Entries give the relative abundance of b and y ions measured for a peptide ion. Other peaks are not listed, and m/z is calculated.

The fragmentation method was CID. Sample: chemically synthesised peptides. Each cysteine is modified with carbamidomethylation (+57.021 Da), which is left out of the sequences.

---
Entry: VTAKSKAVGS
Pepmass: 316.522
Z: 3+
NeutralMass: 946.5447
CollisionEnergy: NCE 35
msms:
  - mz: 106.050
    RelativeIntensity: 31
    assignment: "y1"
  - mz: 163.071
    RelativeIntensity: 17
    assignment: "y2"
  - mz: 200.631
    RelativeIntensity: 19
    assignment: "b4 2+"
  - mz: 201.123
    RelativeIntensity: 99
    assignment: "b2"
  - mz: 231.140
    RelativeIntensity: 1
    assignment: "y5 2+"
  - mz: 244.147
    RelativeIntensity: 3
    assignment: "b5 2+"
  - mz: 262.140
    RelativeIntensity: 3
    assignment: "y3"
  - mz: 272.160
    RelativeIntensity: 11
    assignment: "b3"
  - mz: 274.656
    RelativeIntensity: 14
    assignment: "y6 2+"
  - mz: 308.195
    RelativeIntensity: 21
    assignment: "b6 2+"
  - mz: 333.177
    RelativeIntensity: 1
    assignment: "y4"
  - mz: 338.703
    RelativeIntensity: 13
    assignment: "y7 2+"
  - mz: 343.713
    RelativeIntensity: 9
    assignment: "b7 2+"
  - mz: 374.222
    RelativeIntensity: 403
    assignment: "y8 2+"
  - mz: 393.248
    RelativeIntensity: 24
    assignment: "b8 2+"
  - mz: 400.255
    RelativeIntensity: 10
    assignment: "b4"
  - mz: 421.758
    RelativeIntensity: 45
    assignment: "b9 2+"
  - mz: 424.745
    RelativeIntensity: 999
    assignment: "y9 2+"
  - mz: 461.272
    RelativeIntensity: 4
    assignment: "y5"
  - mz: 487.287
    RelativeIntensity: 1
    assignment: "b5"
  - mz: 548.304
    RelativeIntensity: 22
    assignment: "y6"
  - mz: 615.382
    RelativeIntensity: 1
    assignment: "b6"
  - mz: 676.399
    RelativeIntensity: 1
    assignment: "y7"
  - mz: 686.420
    RelativeIntensity: 2
    assignment: "b7"

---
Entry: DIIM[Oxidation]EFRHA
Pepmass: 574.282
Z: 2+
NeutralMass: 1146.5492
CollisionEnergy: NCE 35
msms:
  - mz: 227.114
    RelativeIntensity: 180
    assignment: "y2"
  - mz: 229.118
    RelativeIntensity: 342
    assignment: "b2"
  - mz: 265.645
    RelativeIntensity: 3
    assignment: "y4 2+"
  - mz: 330.167
    RelativeIntensity: 10
    assignment: "y5 2+"
  - mz: 342.202
    RelativeIntensity: 208
    assignment: "b3"
  - mz: 383.215
    RelativeIntensity: 272
    assignment: "y3"
  - mz: 403.684
    RelativeIntensity: 269
    assignment: "y6 2+"
  - mz: 460.226
    RelativeIntensity: 999
    assignment: "y7 2+"
  - mz: 461.229
    RelativeIntensity: 358
    assignment: "b7 2+"
  - mz: 489.238
    RelativeIntensity: 101
    assignment: "b4"
  - mz: 516.768
    RelativeIntensity: 440
    assignment: "y8 2+"
  - mz: 529.758
    RelativeIntensity: 580
    assignment: "b8 2+"
  - mz: 530.283
    RelativeIntensity: 676
    assignment: "y4"
  - mz: 618.280
    RelativeIntensity: 90
    assignment: "b5"
  - mz: 659.326
    RelativeIntensity: 502
    assignment: "y5"
  - mz: 765.349
    RelativeIntensity: 44
    assignment: "b6"
  - mz: 806.361
    RelativeIntensity: 717
    assignment: "y6"
  - mz: 919.445
    RelativeIntensity: 254
    assignment: "y7"
  - mz: 921.450
    RelativeIntensity: 443
    assignment: "b7"
  - mz: 1058.509
    RelativeIntensity: 8
    assignment: "b8"

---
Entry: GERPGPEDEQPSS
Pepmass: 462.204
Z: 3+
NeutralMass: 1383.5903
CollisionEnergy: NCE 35
msms:
  - mz: 187.071
    RelativeIntensity: 45
    assignment: "b2"
  - mz: 193.082
    RelativeIntensity: 6
    assignment: "y2"
  - mz: 290.135
    RelativeIntensity: 43
    assignment: "y3"
  - mz: 297.653
    RelativeIntensity: 124
    assignment: "b6 2+"
  - mz: 343.172
    RelativeIntensity: 154
    assignment: "b3"
  - mz: 362.175
    RelativeIntensity: 999
    assignment: "b7 2+"
  - mz: 418.193
    RelativeIntensity: 140
    assignment: "y4"
  - mz: 419.688
    RelativeIntensity: 133
    assignment: "b8 2+"
  - mz: 484.209
    RelativeIntensity: 59
    assignment: "b9 2+"
  - mz: 497.247
    RelativeIntensity: 80
    assignment: "b5"
  - mz: 547.236
    RelativeIntensity: 6
    assignment: "y5"
  - mz: 548.239
    RelativeIntensity: 141
    assignment: "b10 2+"
  - mz: 594.299
    RelativeIntensity: 8
    assignment: "b6"
  - mz: 599.770
    RelativeIntensity: 68
    assignment: "y11 2+"
  - mz: 640.281
    RelativeIntensity: 51
    assignment: "b12 2+"
  - mz: 662.263
    RelativeIntensity: 45
    assignment: "y6"
  - mz: 664.292
    RelativeIntensity: 25
    assignment: "y12 2+"
  - mz: 723.342
    RelativeIntensity: 48
    assignment: "b7"
  - mz: 791.305
    RelativeIntensity: 23
    assignment: "y7"
  - mz: 838.369
    RelativeIntensity: 5
    assignment: "b8"

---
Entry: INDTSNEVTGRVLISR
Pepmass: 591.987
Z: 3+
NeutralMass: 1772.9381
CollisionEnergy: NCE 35
msms:
  - mz: 175.119
    RelativeIntensity: 2
    assignment: "y1"
  - mz: 188.121
    RelativeIntensity: 2
    assignment: "y3 2+"
  - mz: 228.134
    RelativeIntensity: 57
    assignment: "b2"
  - mz: 262.151
    RelativeIntensity: 5
    assignment: "y2"
  - mz: 294.197
    RelativeIntensity: 3
    assignment: "y5 2+"
  - mz: 343.161
    RelativeIntensity: 32
    assignment: "b3"
  - mz: 372.248
    RelativeIntensity: 4
    assignment: "y6 2+"
  - mz: 375.235
    RelativeIntensity: 17
    assignment: "y3"
  - mz: 400.759
    RelativeIntensity: 28
    assignment: "y7 2+"
  - mz: 444.209
    RelativeIntensity: 19
    assignment: "b4"
  - mz: 451.283
    RelativeIntensity: 53
    assignment: "y8 2+"
  - mz: 488.319
    RelativeIntensity: 27
    assignment: "y4"
  - mz: 500.817
    RelativeIntensity: 75
    assignment: "y9 2+"
  - mz: 531.241
    RelativeIntensity: 9
    assignment: "b5"
  - mz: 565.338
    RelativeIntensity: 43
    assignment: "y10 2+"
  - mz: 587.388
    RelativeIntensity: 5
    assignment: "y5"
  - mz: 594.286
    RelativeIntensity: 1
    assignment: "b11 2+"
  - mz: 622.359
    RelativeIntensity: 79
    assignment: "y11 2+"
  - mz: 643.820
    RelativeIntensity: 18
    assignment: "b12 2+"
  - mz: 645.284
    RelativeIntensity: 6
    assignment: "b6"
  - mz: 665.875
    RelativeIntensity: 285
    assignment: "y12 2+"
  - mz: 700.362
    RelativeIntensity: 14
    assignment: "b13 2+"
  - mz: 716.399
    RelativeIntensity: 294
    assignment: "y13 2+"
  - mz: 743.489
    RelativeIntensity: 6
    assignment: "y6"
  - mz: 773.913
    RelativeIntensity: 999
    assignment: "y14 2+"
  - mz: 774.326
    RelativeIntensity: 999
    assignment: "b7"
  - mz: 800.420
    RelativeIntensity: 8
    assignment: "b15 2+"
  - mz: 800.510
    RelativeIntensity: 8
    assignment: "y7"
  - mz: 830.934
    RelativeIntensity: 424
    assignment: "y15 2+"
  - mz: 873.395
    RelativeIntensity: 6
    assignment: "b8"
  - mz: 901.558
    RelativeIntensity: 1
    assignment: "y8"
  - mz: 974.443
    RelativeIntensity: 4
    assignment: "b9"
  - mz: 1000.626
    RelativeIntensity: 2
    assignment: "y9"
  - mz: 1031.464
    RelativeIntensity: 1
    assignment: "b10"
  - mz: 1129.669
    RelativeIntensity: 1
    assignment: "y10"
  - mz: 1399.718
    RelativeIntensity: 1
    assignment: "b13"

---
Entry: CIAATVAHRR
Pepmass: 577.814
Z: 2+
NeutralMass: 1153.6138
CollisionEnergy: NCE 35
msms:
  - mz: 175.119
    RelativeIntensity: 742
    assignment: "y1"
  - mz: 274.122
    RelativeIntensity: 343
    assignment: "b2"
  - mz: 319.696
    RelativeIntensity: 64
    assignment: "y5 2+"
  - mz: 331.220
    RelativeIntensity: 60
    assignment: "y2"
  - mz: 345.159
    RelativeIntensity: 646
    assignment: "b3"
  - mz: 370.220
    RelativeIntensity: 181
    assignment: "y6 2+"
  - mz: 405.738
    RelativeIntensity: 230
    assignment: "y7 2+"
  - mz: 412.708
    RelativeIntensity: 82
    assignment: "b8 2+"
  - mz: 416.196
    RelativeIntensity: 163
    assignment: "b4"
  - mz: 441.257
    RelativeIntensity: 212
    assignment: "y8 2+"
  - mz: 468.279
    RelativeIntensity: 228
    assignment: "y3"
  - mz: 490.758
    RelativeIntensity: 208
    assignment: "b9 2+"
  - mz: 517.244
    RelativeIntensity: 400
    assignment: "b5"
  - mz: 539.316
    RelativeIntensity: 956
    assignment: "y4"
  - mz: 616.312
    RelativeIntensity: 378
    assignment: "b6"
  - mz: 638.385
    RelativeIntensity: 380
    assignment: "y5"
  - mz: 687.349
    RelativeIntensity: 70
    assignment: "b7"
  - mz: 739.432
    RelativeIntensity: 185
    assignment: "y6"
  - mz: 810.469
    RelativeIntensity: 152
    assignment: "y7"
  - mz: 824.408
    RelativeIntensity: 215
    assignment: "b8"
  - mz: 881.506
    RelativeIntensity: 224
    assignment: "y8"
  - mz: 980.509
    RelativeIntensity: 999
    assignment: "b9"

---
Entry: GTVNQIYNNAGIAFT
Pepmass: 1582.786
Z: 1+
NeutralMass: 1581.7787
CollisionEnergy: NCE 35
msms:
  - mz: 451.255
    RelativeIntensity: 3
    assignment: "y4"
  - mz: 500.246
    RelativeIntensity: 6
    assignment: "b5"
  - mz: 508.277
    RelativeIntensity: 3
    assignment: "y5"
  - mz: 579.314
    RelativeIntensity: 31
    assignment: "y6"
  - mz: 613.330
    RelativeIntensity: 27
    assignment: "b6"
  - mz: 693.357
    RelativeIntensity: 58
    assignment: "y7"
  - mz: 776.394
    RelativeIntensity: 41
    assignment: "b7"
  - mz: 807.400
    RelativeIntensity: 121
    assignment: "y8"
  - mz: 890.437
    RelativeIntensity: 127
    assignment: "b8"
  - mz: 970.463
    RelativeIntensity: 351
    assignment: "y9"
  - mz: 1004.480
    RelativeIntensity: 134
    assignment: "b9"
  - mz: 1075.517
    RelativeIntensity: 380
    assignment: "b10"
  - mz: 1083.547
    RelativeIntensity: 77
    assignment: "y10"
  - mz: 1132.538
    RelativeIntensity: 91
    assignment: "b11"
  - mz: 1211.605
    RelativeIntensity: 529
    assignment: "y11"
  - mz: 1245.622
    RelativeIntensity: 886
    assignment: "b12"
  - mz: 1316.659
    RelativeIntensity: 655
    assignment: "b13"
  - mz: 1325.648
    RelativeIntensity: 55
    assignment: "y12"
  - mz: 1424.717
    RelativeIntensity: 22
    assignment: "y13"
  - mz: 1463.728
    RelativeIntensity: 999
    assignment: "b14"
  - mz: 1525.765
    RelativeIntensity: 4
    assignment: "y14"

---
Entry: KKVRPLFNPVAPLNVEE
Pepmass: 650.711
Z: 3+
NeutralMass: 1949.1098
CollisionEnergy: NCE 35
msms:
  - mz: 256.687
    RelativeIntensity: 1
    assignment: "b4 2+"
  - mz: 257.197
    RelativeIntensity: 1
    assignment: "b2"
  - mz: 277.103
    RelativeIntensity: 51
    assignment: "y2"
  - mz: 305.213
    RelativeIntensity: 1
    assignment: "b5 2+"
  - mz: 376.171
    RelativeIntensity: 17
    assignment: "y3"
  - mz: 435.290
    RelativeIntensity: 4
    assignment: "b7 2+"
  - mz: 490.214
    RelativeIntensity: 11
    assignment: "y4"
  - mz: 492.311
    RelativeIntensity: 25
    assignment: "b8 2+"
  - mz: 512.367
    RelativeIntensity: 6
    assignment: "b4"
  - mz: 590.372
    RelativeIntensity: 110
    assignment: "b10 2+"
  - mz: 603.298
    RelativeIntensity: 16
    assignment: "y5"
  - mz: 625.890
    RelativeIntensity: 415
    assignment: "b11 2+"
  - mz: 674.417
    RelativeIntensity: 9
    assignment: "b12 2+"
  - mz: 700.351
    RelativeIntensity: 104
    assignment: "y6"
  - mz: 730.959
    RelativeIntensity: 130
    assignment: "b13 2+"
  - mz: 771.388
    RelativeIntensity: 35
    assignment: "y7"
  - mz: 787.980
    RelativeIntensity: 560
    assignment: "b14 2+"
  - mz: 797.933
    RelativeIntensity: 4
    assignment: "y14 2+"
  - mz: 837.514
    RelativeIntensity: 999
    assignment: "b15 2+"
  - mz: 869.572
    RelativeIntensity: 5
    assignment: "b7"
  - mz: 902.036
    RelativeIntensity: 415
    assignment: "b16 2+"
  - mz: 911.515
    RelativeIntensity: 18
    assignment: "y16 2+"
  - mz: 967.509
    RelativeIntensity: 6
    assignment: "y9"
  - mz: 983.615
    RelativeIntensity: 1
    assignment: "b8"
  - mz: 1080.668
    RelativeIntensity: 1
    assignment: "b9"
  - mz: 1081.552
    RelativeIntensity: 3
    assignment: "y10"
  - mz: 1250.773
    RelativeIntensity: 1
    assignment: "b11"
  - mz: 1438.758
    RelativeIntensity: 1
    assignment: "y13"

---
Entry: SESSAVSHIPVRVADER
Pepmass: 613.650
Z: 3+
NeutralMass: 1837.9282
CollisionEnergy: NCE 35
msms:
  - mz: 175.119
    RelativeIntensity: 9
    assignment: "y1"
  - mz: 210.098
    RelativeIntensity: 1
    assignment: "y3 2+"
  - mz: 217.082
    RelativeIntensity: 34
    assignment: "b2"
  - mz: 295.151
    RelativeIntensity: 1
    assignment: "y5 2+"
  - mz: 304.114
    RelativeIntensity: 403
    assignment: "b3"
  - mz: 304.162
    RelativeIntensity: 403
    assignment: "y2"
  - mz: 373.201
    RelativeIntensity: 9
    assignment: "y6 2+"
  - mz: 391.146
    RelativeIntensity: 6
    assignment: "b4"
  - mz: 393.175
    RelativeIntensity: 1
    assignment: "b8 2+"
  - mz: 419.188
    RelativeIntensity: 1
    assignment: "y3"
  - mz: 449.717
    RelativeIntensity: 1
    assignment: "b9 2+"
  - mz: 462.183
    RelativeIntensity: 14
    assignment: "b5"
  - mz: 471.262
    RelativeIntensity: 50
    assignment: "y8 2+"
  - mz: 490.226
    RelativeIntensity: 1
    assignment: "y4"
  - mz: 498.243
    RelativeIntensity: 3
    assignment: "b10 2+"
  - mz: 527.804
    RelativeIntensity: 27
    assignment: "y9 2+"
  - mz: 561.251
    RelativeIntensity: 11
    assignment: "b6"
  - mz: 589.294
    RelativeIntensity: 7
    assignment: "y5"
  - mz: 596.333
    RelativeIntensity: 82
    assignment: "y10 2+"
  - mz: 625.828
    RelativeIntensity: 4
    assignment: "b12 2+"
  - mz: 639.849
    RelativeIntensity: 113
    assignment: "y11 2+"
  - mz: 648.284
    RelativeIntensity: 6
    assignment: "b7"
  - mz: 675.362
    RelativeIntensity: 5
    assignment: "b13 2+"
  - mz: 689.383
    RelativeIntensity: 179
    assignment: "y12 2+"
  - mz: 710.881
    RelativeIntensity: 4
    assignment: "b14 2+"
  - mz: 724.902
    RelativeIntensity: 54
    assignment: "y13 2+"
  - mz: 745.395
    RelativeIntensity: 2
    assignment: "y6"
  - mz: 768.394
    RelativeIntensity: 999
    assignment: "b15 2+"
  - mz: 768.418
    RelativeIntensity: 999
    assignment: "y14 2+"
  - mz: 785.342
    RelativeIntensity: 14
    assignment: "b8"
  - mz: 811.934
    RelativeIntensity: 352
    assignment: "y15 2+"
  - mz: 832.916
    RelativeIntensity: 34
    assignment: "b16 2+"
  - mz: 898.427
    RelativeIntensity: 48
    assignment: "b9"
  - mz: 941.516
    RelativeIntensity: 2
    assignment: "y8"
  - mz: 995.479
    RelativeIntensity: 1
    assignment: "b10"
  - mz: 1054.600
    RelativeIntensity: 1
    assignment: "y9"
  - mz: 1094.548
    RelativeIntensity: 2
    assignment: "b11"
  - mz: 1420.754
    RelativeIntensity: 1
    assignment: "b14"
  - mz: 1448.797
    RelativeIntensity: 1
    assignment: "y13"

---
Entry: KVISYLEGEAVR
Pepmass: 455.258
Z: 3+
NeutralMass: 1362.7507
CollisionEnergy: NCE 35
msms:
  - mz: 171.131
    RelativeIntensity: 2
    assignment: "b3 2+"
  - mz: 173.116
    RelativeIntensity: 2
    assignment: "y3 2+"
  - mz: 175.119
    RelativeIntensity: 127
    assignment: "y1"
  - mz: 214.647
    RelativeIntensity: 4
    assignment: "b4 2+"
  - mz: 228.171
    RelativeIntensity: 19
    assignment: "b2"
  - mz: 237.637
    RelativeIntensity: 8
    assignment: "y4 2+"
  - mz: 266.148
    RelativeIntensity: 237
    assignment: "y5 2+"
  - mz: 274.187
    RelativeIntensity: 183
    assignment: "y2"
  - mz: 296.179
    RelativeIntensity: 4
    assignment: "b5 2+"
  - mz: 330.669
    RelativeIntensity: 196
    assignment: "y6 2+"
  - mz: 341.255
    RelativeIntensity: 176
    assignment: "b3"
  - mz: 345.224
    RelativeIntensity: 404
    assignment: "y3"
  - mz: 352.721
    RelativeIntensity: 307
    assignment: "b6 2+"
  - mz: 387.211
    RelativeIntensity: 165
    assignment: "y7 2+"
  - mz: 417.242
    RelativeIntensity: 749
    assignment: "b7 2+"
  - mz: 428.287
    RelativeIntensity: 41
    assignment: "b4"
  - mz: 445.753
    RelativeIntensity: 137
    assignment: "b8 2+"
  - mz: 468.743
    RelativeIntensity: 64
    assignment: "y8 2+"
  - mz: 474.267
    RelativeIntensity: 187
    assignment: "y4"
  - mz: 510.274
    RelativeIntensity: 265
    assignment: "b9 2+"
  - mz: 512.259
    RelativeIntensity: 107
    assignment: "y9 2+"
  - mz: 531.289
    RelativeIntensity: 999
    assignment: "y5"
  - mz: 545.793
    RelativeIntensity: 206
    assignment: "b10 2+"
  - mz: 568.801
    RelativeIntensity: 24
    assignment: "y10 2+"
  - mz: 591.350
    RelativeIntensity: 578
    assignment: "b5"
  - mz: 595.327
    RelativeIntensity: 81
    assignment: "b11 2+"
  - mz: 618.335
    RelativeIntensity: 11
    assignment: "y11 2+"
  - mz: 660.331
    RelativeIntensity: 397
    assignment: "y6"
  - mz: 704.434
    RelativeIntensity: 410
    assignment: "b6"
  - mz: 773.415
    RelativeIntensity: 10
    assignment: "y7"
  - mz: 833.477
    RelativeIntensity: 188
    assignment: "b7"
  - mz: 890.498
    RelativeIntensity: 18
    assignment: "b8"
  - mz: 936.479
    RelativeIntensity: 1
    assignment: "y8"
  - mz: 1019.541
    RelativeIntensity: 5
    assignment: "b9"
  - mz: 1023.511
    RelativeIntensity: 1
    assignment: "y9"
  - mz: 1090.578
    RelativeIntensity: 6
    assignment: "b10"

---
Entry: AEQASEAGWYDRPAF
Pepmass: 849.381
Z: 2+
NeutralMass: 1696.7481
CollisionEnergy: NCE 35
msms:
  - mz: 237.123
    RelativeIntensity: 1
    assignment: "y2"
  - mz: 329.146
    RelativeIntensity: 48
    assignment: "b3"
  - mz: 334.176
    RelativeIntensity: 227
    assignment: "y3"
  - mz: 400.183
    RelativeIntensity: 73
    assignment: "b4"
  - mz: 487.215
    RelativeIntensity: 45
    assignment: "b5"
  - mz: 490.277
    RelativeIntensity: 217
    assignment: "y4"
  - mz: 506.238
    RelativeIntensity: 1
    assignment: "y8 2+"
  - mz: 605.304
    RelativeIntensity: 370
    assignment: "y5"
  - mz: 606.278
    RelativeIntensity: 92
    assignment: "y10 2+"
  - mz: 616.257
    RelativeIntensity: 102
    assignment: "b6"
  - mz: 649.794
    RelativeIntensity: 7
    assignment: "y11 2+"
  - mz: 682.797
    RelativeIntensity: 78
    assignment: "b12 2+"
  - mz: 685.312
    RelativeIntensity: 15
    assignment: "y12 2+"
  - mz: 687.294
    RelativeIntensity: 216
    assignment: "b7"
  - mz: 731.323
    RelativeIntensity: 81
    assignment: "b13 2+"
  - mz: 744.316
    RelativeIntensity: 138
    assignment: "b8"
  - mz: 749.341
    RelativeIntensity: 241
    assignment: "y13 2+"
  - mz: 766.842
    RelativeIntensity: 595
    assignment: "b14 2+"
  - mz: 768.367
    RelativeIntensity: 999
    assignment: "y6"
  - mz: 930.395
    RelativeIntensity: 378
    assignment: "b9"
  - mz: 954.447
    RelativeIntensity: 308
    assignment: "y7"
  - mz: 1011.468
    RelativeIntensity: 881
    assignment: "y8"
  - mz: 1082.505
    RelativeIntensity: 563
    assignment: "y9"
  - mz: 1093.458
    RelativeIntensity: 178
    assignment: "b10"
  - mz: 1208.485
    RelativeIntensity: 138
    assignment: "b11"
  - mz: 1211.548
    RelativeIntensity: 179
    assignment: "y10"
  - mz: 1298.580
    RelativeIntensity: 221
    assignment: "y11"
  - mz: 1364.587
    RelativeIntensity: 656
    assignment: "b12"
  - mz: 1369.617
    RelativeIntensity: 105
    assignment: "y12"
  - mz: 1461.639
    RelativeIntensity: 1
    assignment: "b13"
  - mz: 1497.676
    RelativeIntensity: 9
    assignment: "y13"
  - mz: 1532.676
    RelativeIntensity: 3
    assignment: "b14"